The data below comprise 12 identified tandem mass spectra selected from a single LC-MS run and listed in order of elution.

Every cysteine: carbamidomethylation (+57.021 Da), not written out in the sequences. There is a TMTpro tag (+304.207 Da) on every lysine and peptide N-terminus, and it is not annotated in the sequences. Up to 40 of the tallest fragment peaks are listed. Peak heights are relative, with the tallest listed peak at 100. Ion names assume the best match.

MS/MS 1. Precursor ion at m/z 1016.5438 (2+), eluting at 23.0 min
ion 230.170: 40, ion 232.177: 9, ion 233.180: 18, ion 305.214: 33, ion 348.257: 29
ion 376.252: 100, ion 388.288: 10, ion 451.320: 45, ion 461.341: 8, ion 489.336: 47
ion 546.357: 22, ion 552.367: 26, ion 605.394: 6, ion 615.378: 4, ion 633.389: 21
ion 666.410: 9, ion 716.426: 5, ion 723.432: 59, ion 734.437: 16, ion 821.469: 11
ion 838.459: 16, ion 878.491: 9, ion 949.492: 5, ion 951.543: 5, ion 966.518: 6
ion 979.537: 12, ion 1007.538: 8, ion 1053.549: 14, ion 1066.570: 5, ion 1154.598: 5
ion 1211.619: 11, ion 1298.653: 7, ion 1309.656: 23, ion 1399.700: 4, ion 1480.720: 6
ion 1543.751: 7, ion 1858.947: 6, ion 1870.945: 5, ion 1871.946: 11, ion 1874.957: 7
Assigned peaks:
451.320 y1
552.367 y2
666.410 y3
723.432 y4
838.459 y5
966.518 y6
1053.549 y7
1154.598 y8
1211.619 y9
1298.653 y10
1399.700 y11
1543.751 y13
376.252 b1
489.336 b2
546.357 b3
633.389 b4
734.437 b5
821.469 b6
878.491 b7
979.537 b8
1066.570 b9
1309.656 b11
1480.720 b13
949.492 y6-17
615.378 b4-18
716.426 b5-18
348.257 a1
461.341 a2
605.394 a4
951.543 a8
1007.538 parent-18^2
305.214 cleaved tag
Peptide call: ALGSTSGTSQDGNTK
Confidence in the match: 0.99
Modifications: only the fixed ones; Elemental formula: C71[13C]14H144N20[15N]4O32; Matched intensity: 85%; Precursor neutral mass: 2031.073 Da

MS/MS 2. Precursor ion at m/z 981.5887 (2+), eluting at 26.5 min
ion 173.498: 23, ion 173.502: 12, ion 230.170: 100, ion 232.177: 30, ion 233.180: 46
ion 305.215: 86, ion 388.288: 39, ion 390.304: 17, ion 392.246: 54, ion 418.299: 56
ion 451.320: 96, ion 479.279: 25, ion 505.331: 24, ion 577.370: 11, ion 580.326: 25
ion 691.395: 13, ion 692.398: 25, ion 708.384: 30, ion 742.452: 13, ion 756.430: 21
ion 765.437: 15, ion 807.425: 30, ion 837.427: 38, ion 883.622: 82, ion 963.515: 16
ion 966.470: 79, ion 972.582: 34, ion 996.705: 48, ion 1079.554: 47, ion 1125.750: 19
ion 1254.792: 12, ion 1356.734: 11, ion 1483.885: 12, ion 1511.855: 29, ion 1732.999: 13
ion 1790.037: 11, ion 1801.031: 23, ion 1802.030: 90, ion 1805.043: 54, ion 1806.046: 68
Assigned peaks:
451.320 y1
883.622 y2
996.705 y3
1125.750 y4
1254.792 y5
1483.885 y7
742.452 y7^2
392.246 b1
479.279 b2
580.326 b3
708.384 b4
837.427 b5
966.470 b6
1079.554 b7
1511.855 b8
756.430 b8^2
972.582 parent-18^2
305.215 cleaved tag
Peptide call: SSTQEEIKK
Confidence in the match: 0.99
Modifications: only the fixed ones; Elemental formula: C67[13C]21H151N15[15N]6O27; Matched intensity: 51%; Precursor neutral mass: 1961.163 Da

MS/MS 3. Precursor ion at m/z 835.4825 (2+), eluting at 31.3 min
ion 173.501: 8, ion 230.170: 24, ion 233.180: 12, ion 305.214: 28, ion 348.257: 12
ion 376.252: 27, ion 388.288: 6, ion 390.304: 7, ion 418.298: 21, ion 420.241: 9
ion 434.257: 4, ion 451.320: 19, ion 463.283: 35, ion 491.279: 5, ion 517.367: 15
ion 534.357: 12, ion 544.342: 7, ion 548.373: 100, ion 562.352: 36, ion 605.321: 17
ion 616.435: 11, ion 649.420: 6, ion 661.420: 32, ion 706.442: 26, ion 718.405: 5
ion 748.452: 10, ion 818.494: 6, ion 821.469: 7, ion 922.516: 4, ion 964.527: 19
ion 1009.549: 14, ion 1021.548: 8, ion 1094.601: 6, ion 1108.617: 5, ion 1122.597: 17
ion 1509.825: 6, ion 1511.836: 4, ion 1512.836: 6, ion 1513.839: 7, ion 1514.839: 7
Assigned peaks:
451.320 y1
548.373 y2
649.420 y3
706.442 y4
821.469 y5
922.516 y6
1009.549 y7
1108.617 y8
376.252 b1
463.283 b2
562.352 b3
661.420 b4
748.452 b5
964.527 b7
1021.548 b8
1122.597 b9
544.342 b3-18
348.257 a1
534.357 a3
1094.601 a9
305.214 cleaved tag
Peptide call: ASVVSTDGTPK
Confidence in the match: 0.99
Modifications: only the fixed ones; Elemental formula: C60[13C]14H126N14[15N]4O24; Matched intensity: 70%; Precursor neutral mass: 1668.950 Da

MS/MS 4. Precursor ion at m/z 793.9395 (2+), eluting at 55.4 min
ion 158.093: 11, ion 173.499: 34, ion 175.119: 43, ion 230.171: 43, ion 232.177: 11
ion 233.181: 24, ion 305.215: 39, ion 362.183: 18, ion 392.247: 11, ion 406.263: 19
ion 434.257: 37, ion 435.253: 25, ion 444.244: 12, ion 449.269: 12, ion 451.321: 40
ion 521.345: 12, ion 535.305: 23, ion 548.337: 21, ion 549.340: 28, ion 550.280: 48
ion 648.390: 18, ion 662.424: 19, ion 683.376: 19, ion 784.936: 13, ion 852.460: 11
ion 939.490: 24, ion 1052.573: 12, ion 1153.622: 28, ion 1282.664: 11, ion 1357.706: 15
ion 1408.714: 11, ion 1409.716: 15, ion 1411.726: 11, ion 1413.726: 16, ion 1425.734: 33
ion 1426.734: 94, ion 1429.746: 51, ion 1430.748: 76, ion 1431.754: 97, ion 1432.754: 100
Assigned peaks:
175.119 y1
852.460 y8
939.490 y9
1052.573 y10
1153.622 y11
434.257 b1
535.305 b2
648.390 b3
158.093 y1-17
362.183 y3-17
406.263 a1
784.936 parent-18^2
305.215 cleaved tag
Peptide call: ETISSTATLGFR
Confidence in the match: 0.90
Modifications: only the fixed ones; Elemental formula: C63[13C]7H116N16[15N]2O23; Matched intensity: 25%; Precursor neutral mass: 1585.864 Da

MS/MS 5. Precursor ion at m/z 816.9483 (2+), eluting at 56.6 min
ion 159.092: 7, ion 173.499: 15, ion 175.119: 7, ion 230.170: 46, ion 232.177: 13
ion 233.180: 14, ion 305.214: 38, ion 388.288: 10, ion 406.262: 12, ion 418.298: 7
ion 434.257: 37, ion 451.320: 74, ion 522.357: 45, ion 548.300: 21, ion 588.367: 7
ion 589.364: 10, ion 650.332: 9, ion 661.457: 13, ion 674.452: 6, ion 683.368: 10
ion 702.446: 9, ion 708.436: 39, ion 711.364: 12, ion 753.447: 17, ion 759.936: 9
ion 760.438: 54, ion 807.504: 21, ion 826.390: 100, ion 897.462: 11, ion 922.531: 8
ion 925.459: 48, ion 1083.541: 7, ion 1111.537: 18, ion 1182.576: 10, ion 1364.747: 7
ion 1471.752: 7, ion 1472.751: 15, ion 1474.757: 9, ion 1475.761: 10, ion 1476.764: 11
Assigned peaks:
451.320 y1
522.357 y2
708.436 y3
807.504 y4
922.531 y5
434.257 b1
548.300 b2
711.364 b3
826.390 b4
925.459 b5
1111.537 b6
1182.576 b7
406.262 a1
683.368 a3
897.462 a5
1083.541 a6
159.092 imm. W
305.214 cleaved tag
Peptide call: ENYDVWAK
Confidence in the match: 0.99
Modifications: only the fixed ones; Elemental formula: C63[13C]14H115N13[15N]4O21; Matched intensity: 63%; Precursor neutral mass: 1631.882 Da

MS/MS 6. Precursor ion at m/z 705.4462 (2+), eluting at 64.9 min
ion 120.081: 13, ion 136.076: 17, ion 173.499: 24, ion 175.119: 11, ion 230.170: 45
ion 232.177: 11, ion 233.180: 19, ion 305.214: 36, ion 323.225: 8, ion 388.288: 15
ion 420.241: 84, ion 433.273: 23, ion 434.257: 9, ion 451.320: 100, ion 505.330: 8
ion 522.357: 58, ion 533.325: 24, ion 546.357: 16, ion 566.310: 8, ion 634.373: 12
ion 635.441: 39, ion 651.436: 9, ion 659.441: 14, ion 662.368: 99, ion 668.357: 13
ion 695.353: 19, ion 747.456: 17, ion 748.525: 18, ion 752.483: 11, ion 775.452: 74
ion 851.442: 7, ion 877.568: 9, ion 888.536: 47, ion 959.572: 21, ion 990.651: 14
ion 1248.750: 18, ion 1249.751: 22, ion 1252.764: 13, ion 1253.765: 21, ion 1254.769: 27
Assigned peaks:
451.320 y1
522.357 y2
635.441 y3
748.525 y4
877.568 y5
990.651 y6
420.241 b1
533.325 b2
662.368 b3
775.452 b4
888.536 b5
959.572 b6
505.330 a2
634.373 a3
747.456 a4
305.214 cleaved tag
Peptide call: DLELLAK
Confidence in the match: 0.85
Not ruled out: DIEIIAK - 0.15
Modifications: only the fixed ones; Elemental formula: C52[13C]14H114N10[15N]4O18; Matched intensity: 63%; Precursor neutral mass: 1408.878 Da

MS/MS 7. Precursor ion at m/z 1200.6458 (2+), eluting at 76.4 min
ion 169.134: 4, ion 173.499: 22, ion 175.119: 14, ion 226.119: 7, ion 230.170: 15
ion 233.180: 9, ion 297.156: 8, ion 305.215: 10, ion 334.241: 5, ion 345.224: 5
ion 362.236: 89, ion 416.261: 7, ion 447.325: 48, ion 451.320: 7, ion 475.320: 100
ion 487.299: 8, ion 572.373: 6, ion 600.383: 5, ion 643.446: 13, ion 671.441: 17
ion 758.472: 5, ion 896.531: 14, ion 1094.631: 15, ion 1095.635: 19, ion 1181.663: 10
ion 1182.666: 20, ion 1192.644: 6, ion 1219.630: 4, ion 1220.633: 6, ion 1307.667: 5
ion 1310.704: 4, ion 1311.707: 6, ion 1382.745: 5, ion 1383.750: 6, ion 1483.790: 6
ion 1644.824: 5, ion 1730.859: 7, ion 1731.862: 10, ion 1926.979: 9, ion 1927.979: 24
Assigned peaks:
175.119 y1
345.224 y3
416.261 y4
487.299 y5
600.383 y6
896.531 y9
1094.631 y11
1181.663 y12
1310.704 y13
362.236 b1
475.320 b2
572.373 b3
671.441 b4
758.472 b5
1219.630 b9
334.241 a1
447.325 a2
643.446 a4
226.119 internal PQ
297.156 internal PQA
305.215 cleaved tag
1095.635 y11 isotope
1220.633 b9 isotope
1311.707 y13 isotope
Peptide call: GLPVSCTAESPTPQALAAGIR
Confidence in the match: 0.99
Modifications: only the fixed ones; Elemental formula: C97[13C]7H175N27[15N]2O33S; Matched intensity: 73%; Precursor neutral mass: 2399.277 Da

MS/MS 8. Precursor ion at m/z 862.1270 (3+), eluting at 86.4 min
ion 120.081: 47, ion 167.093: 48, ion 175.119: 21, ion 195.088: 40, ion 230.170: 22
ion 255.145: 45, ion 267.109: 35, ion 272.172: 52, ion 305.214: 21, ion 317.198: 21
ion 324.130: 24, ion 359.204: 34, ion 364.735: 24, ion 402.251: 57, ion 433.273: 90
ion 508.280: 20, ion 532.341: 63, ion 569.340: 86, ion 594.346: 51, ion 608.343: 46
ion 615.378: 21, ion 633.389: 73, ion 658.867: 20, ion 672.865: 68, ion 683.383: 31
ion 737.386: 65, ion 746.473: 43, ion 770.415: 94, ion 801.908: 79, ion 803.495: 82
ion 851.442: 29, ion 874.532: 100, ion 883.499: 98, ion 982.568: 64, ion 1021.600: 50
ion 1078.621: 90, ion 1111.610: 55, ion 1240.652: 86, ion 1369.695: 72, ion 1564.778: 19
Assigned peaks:
175.119 y1
272.172 y2
359.204 y3
569.340 y5
683.383 y6
770.415 y7
883.499 y8
982.568 y9
1111.610 y10
1240.652 y11
1369.695 y12
433.273 b1
532.341 b2
633.389 b3
746.473 b4
803.495 b5
874.532 b6
1021.600 b7
1078.621 b8
608.343 b9^2
672.865 b10^2
737.386 b11^2
801.908 b12^2
851.442 b13^2
255.145 y2-17
615.378 b3-18
167.093 internal GH-28
195.088 internal GH
267.109 internal HE
324.130 internal GHE
120.081 imm. F
305.214 cleaved tag
Peptide call: QVTLGAFGHEEEVISNPLSPR
Confidence in the match: 0.99
Modifications: only the fixed ones; Elemental formula: C108[13C]7H183N29[15N]2O36; Matched intensity: 89%; Precursor neutral mass: 2583.359 Da

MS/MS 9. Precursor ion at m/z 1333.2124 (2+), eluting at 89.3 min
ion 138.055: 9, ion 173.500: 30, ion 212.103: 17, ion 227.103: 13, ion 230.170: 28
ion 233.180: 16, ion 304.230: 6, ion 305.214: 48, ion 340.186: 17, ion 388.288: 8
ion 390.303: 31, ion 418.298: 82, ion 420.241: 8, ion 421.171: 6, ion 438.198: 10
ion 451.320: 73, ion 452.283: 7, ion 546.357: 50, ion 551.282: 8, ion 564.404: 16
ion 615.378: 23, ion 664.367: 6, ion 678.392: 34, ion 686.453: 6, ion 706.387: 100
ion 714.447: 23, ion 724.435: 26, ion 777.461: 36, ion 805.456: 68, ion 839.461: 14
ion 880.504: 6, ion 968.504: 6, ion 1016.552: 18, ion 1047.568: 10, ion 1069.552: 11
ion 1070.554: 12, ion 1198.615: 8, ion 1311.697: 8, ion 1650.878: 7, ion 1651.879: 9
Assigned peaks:
451.320 y1
564.404 y2
724.435 y3
839.461 y4
968.504 y5
1069.552 y6
418.298 b1
546.357 b2
706.387 b3
805.456 b4
1016.552 b6
390.303 a1
678.392 a3
777.461 a4
212.103 internal PN
227.103 internal PE
340.186 internal PEL
438.198 internal PNPE
551.282 internal PNPEL
664.367 internal PNPELL
305.214 cleaved tag
1070.554 y6 isotope
Peptide call: LQCVPNPELLQTEDCLK
Confidence in the match: 0.99
Modifications: only the fixed ones; Elemental formula: C103[13C]14H195N25[15N]4O36S2; Matched intensity: 76%; Precursor neutral mass: 2664.410 Da

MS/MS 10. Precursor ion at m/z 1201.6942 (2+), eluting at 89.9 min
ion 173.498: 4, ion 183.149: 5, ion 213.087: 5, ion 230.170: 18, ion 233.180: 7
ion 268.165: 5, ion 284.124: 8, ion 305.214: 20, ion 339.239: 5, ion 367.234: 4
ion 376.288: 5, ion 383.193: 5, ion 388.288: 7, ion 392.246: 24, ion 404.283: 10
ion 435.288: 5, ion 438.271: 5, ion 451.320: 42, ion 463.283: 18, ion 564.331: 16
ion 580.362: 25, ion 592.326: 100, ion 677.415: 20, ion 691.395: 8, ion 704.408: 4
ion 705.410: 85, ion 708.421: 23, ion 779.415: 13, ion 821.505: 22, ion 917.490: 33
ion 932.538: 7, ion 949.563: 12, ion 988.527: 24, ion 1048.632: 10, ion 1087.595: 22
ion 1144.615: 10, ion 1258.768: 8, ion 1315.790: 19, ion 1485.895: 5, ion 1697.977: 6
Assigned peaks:
451.320 y1
580.362 y2
708.421 y3
821.505 y4
949.563 y5
1048.632 y6
1258.768 y8
1315.790 y9
1485.895 y11
1697.977 y13
392.246 b1
463.283 b2
592.326 b3
705.410 b4
917.490 b6
988.527 b7
1087.595 b8
1144.615 b9
691.395 y3-17
932.538 y5-17
435.288 a2
564.331 a3
677.415 a4
213.087 internal PD
268.165 internal GPI
284.124 internal PDA
367.234 internal VGPI
383.193 internal PDAV
438.271 internal PIVQ
305.214 cleaved tag
Peptide call: SAELPDAVGPIVQLQEK
Confidence in the match: 0.99
Modifications: only the fixed ones; Elemental formula: C95[13C]14H182N22[15N]4O33; Matched intensity: 88%; Precursor neutral mass: 2401.374 Da

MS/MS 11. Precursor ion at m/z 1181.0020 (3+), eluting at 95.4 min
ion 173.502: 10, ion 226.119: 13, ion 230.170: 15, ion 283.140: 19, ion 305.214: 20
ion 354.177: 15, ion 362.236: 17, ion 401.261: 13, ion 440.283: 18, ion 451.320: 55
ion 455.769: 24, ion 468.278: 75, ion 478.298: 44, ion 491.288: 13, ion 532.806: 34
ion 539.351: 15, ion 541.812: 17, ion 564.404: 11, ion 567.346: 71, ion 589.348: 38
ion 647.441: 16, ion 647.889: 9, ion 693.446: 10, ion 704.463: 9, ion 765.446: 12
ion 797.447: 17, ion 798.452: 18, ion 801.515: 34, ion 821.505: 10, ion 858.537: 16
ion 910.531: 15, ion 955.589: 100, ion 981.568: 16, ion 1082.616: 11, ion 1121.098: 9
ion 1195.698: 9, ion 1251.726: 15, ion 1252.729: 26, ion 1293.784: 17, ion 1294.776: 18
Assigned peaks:
451.320 y1
647.441 y3
704.463 y4
801.515 y5
401.261 y5^2
858.537 y6
955.589 y7
478.298 y7^2
1293.784 y11
362.236 b1
797.447 b6
910.531 b7
981.568 b8
1082.616 b9
1195.698 b10
1294.776 b11
226.119 internal APG
283.140 internal PGQ
354.177 internal PGQA
305.214 cleaved tag
Peptide call: GPPPSGIATLVSGIAGGGTPGQAPGALPGPGPVK
Confidence in the match: 0.90
Modifications: only the fixed ones; Elemental formula: C147[13C]14H264N38[15N]4O46; Matched intensity: 51%; Precursor neutral mass: 3539.984 Da

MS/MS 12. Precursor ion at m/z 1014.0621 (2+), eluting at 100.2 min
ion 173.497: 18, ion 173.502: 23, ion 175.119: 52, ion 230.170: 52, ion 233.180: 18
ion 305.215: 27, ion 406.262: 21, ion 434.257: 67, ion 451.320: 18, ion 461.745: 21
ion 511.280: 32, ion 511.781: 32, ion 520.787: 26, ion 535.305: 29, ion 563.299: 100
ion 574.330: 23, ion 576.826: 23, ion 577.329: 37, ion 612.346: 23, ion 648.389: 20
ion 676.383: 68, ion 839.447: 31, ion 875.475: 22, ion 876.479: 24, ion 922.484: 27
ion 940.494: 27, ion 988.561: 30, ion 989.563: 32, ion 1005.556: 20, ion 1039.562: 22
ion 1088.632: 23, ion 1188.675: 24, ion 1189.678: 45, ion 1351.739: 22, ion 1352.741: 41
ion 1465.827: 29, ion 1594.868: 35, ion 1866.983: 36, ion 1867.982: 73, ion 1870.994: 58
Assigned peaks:
175.119 y1
574.330 y5
875.475 y8
988.561 y9
1188.675 y11
1351.739 y12
434.257 b1
563.299 b2
676.383 b3
839.447 b4
940.494 b5
1039.562 b6
922.484 b5-18
406.262 a1
535.305 a2
648.389 a3
1005.556 parent-17^2
305.215 cleaved tag
876.479 y8 isotope
989.563 y9 isotope
Peptide call: EELYTVLAMVAVTQR
Confidence in the match: 0.99
Modifications: only the fixed ones; Elemental formula: C84[13C]7H152N20[15N]2O27S; Matched intensity: 51%; Precursor neutral mass: 2026.110 Da

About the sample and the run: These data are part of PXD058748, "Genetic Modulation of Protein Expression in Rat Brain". The analysed material came from Rattus norvegicus. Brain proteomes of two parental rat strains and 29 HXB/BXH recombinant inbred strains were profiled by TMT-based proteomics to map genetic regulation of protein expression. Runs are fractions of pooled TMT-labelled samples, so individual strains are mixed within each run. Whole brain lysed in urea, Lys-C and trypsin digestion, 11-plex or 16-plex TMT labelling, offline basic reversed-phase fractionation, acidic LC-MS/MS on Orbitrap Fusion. Sample details: material: whole brain. For digestion, trypsin was used. Spectra were recorded on Orbitrap Fusion using HCD fragmentation.